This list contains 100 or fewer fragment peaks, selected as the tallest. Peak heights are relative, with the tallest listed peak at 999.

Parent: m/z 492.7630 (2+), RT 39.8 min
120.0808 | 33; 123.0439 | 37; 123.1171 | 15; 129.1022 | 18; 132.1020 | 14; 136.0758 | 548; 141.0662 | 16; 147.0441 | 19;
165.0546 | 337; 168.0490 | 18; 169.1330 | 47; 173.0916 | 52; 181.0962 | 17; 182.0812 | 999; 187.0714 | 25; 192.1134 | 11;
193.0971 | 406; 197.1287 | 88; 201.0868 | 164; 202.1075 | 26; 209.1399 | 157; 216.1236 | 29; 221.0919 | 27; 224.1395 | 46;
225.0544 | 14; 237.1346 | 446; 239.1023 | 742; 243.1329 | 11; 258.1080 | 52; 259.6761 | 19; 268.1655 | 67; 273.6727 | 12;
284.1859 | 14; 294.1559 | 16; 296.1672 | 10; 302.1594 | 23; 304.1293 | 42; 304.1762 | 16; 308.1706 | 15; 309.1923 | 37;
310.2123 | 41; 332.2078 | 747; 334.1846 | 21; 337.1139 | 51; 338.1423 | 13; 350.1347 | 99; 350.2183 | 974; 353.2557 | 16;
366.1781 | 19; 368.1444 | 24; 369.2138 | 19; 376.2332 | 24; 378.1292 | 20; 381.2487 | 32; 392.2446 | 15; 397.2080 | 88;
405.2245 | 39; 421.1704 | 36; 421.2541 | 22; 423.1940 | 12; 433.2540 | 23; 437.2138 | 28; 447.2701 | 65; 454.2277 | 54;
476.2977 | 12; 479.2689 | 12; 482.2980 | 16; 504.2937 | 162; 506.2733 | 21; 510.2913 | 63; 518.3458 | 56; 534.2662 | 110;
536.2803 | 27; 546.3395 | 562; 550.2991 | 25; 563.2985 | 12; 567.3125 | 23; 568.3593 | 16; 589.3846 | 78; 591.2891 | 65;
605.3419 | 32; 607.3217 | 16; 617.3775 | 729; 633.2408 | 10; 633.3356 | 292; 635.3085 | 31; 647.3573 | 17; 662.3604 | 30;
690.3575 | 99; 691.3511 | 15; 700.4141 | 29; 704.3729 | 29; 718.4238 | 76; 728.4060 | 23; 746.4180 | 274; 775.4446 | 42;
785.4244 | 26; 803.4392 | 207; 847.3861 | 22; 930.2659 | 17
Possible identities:
#1 HVIPVAEGY, 0.99
Modified residues: none | Chemical formula: C46H69N11O13 | Calculated monoisotopic mass: 983.5076 Da | Precursor error: +3.9 ppm | Bond coverage: 7 of 8 | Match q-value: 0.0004 | Neutral mass: 983.511 Da
Peak assignments: 136.0758 (immonium Y) | 169.1330 (internal PV-28) | 173.0916 (internal AE-28) | 182.0812 (y1) | 187.0714 (internal EG) | 197.1287 (internal PV) | 201.0868 (internal AE) | 209.1399 (a2) | 221.0919 (y2-18) | 224.1395 (b4^2) | 237.1346 (b2) | 239.1023 (y2) | 258.1080 (internal AEG) | 268.1655 (internal PVA) | 273.6727 (b5^2) | 309.1923 (b6^2) | 310.2123 (internal VIP) | 332.2078 (b3-18) | 350.1347 (y3-18) | 350.2183 (b3) | 368.1444 (y3) | 381.2487 (internal IPVA) | 397.2080 (internal PVAE) | 421.1704 (y4-18) | 447.2701 (b4) | 454.2277 (internal PVAEG) | 518.3458 (a5) | 546.3395 (b5) | 589.3846 (a6) | 617.3775 (b6) | 635.3085 (y6) | 718.4238 (a7) | 728.4060 (b7-18) | 746.4180 (b7) | 775.4446 (a8) | 785.4244 (b8-18) | 803.4392 (b8)

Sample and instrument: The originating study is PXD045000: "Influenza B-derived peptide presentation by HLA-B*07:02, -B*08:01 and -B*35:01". Organism: Homo sapiens. Conditions of this sample: strain: C1R.B*35:01; material: B-lymphoblastoid cells; genotype: transfected with HLA-B*35:01; treatment: uninfected; extract: HLA class I peptides immunopurified with W6/32 antibody; fraction: pool 5. The peptides were measured without protease digestion. Measurements were performed with Q Exactive as the instrument.